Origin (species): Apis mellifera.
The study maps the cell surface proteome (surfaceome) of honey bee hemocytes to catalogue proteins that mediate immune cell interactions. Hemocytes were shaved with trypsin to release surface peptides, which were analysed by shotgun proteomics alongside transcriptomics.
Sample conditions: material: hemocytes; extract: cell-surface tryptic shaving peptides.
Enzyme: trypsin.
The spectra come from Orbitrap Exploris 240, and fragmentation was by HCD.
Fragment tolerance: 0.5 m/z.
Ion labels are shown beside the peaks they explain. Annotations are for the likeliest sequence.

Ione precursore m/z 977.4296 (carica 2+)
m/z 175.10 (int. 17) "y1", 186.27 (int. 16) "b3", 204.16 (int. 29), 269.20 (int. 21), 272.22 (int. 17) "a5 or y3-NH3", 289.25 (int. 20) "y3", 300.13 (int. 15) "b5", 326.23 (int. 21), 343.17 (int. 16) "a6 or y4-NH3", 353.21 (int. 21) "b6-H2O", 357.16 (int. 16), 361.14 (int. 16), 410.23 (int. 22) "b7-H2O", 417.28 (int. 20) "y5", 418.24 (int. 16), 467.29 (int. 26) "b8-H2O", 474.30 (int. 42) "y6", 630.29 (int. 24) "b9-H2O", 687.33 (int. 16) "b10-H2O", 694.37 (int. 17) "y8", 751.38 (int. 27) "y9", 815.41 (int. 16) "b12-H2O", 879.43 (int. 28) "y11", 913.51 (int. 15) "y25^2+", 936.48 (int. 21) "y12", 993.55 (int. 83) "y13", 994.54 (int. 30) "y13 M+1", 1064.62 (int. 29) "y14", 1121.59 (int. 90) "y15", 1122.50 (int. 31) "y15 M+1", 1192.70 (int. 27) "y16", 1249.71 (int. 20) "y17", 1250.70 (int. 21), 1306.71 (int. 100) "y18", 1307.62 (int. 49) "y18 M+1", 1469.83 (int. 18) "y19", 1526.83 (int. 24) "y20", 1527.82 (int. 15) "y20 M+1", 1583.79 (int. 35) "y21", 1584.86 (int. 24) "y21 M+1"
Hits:
  GAGGGAGGYGGAGAGGGAGGYGGAGGR | 99%
Formula: C78H116N30O30
Calculated mass: 1952.8474 Da
Precursor error: -1.4 ppm
Share of listed intensity explained: 87%
Backbone bonds with an ion: 20 of 26
Protein match: Glycine-rich cell wall structural protein 1 isoform X1 (LOC552459, A0A7M7LT60)
Location: 254-280
Species: Apis mellifera
Observed mass: 1952.845 Da
Termini: one end was not made by the enzyme
Residues the ladder does not order: G1-A2, G17-A18, G20-Y21, G23-A24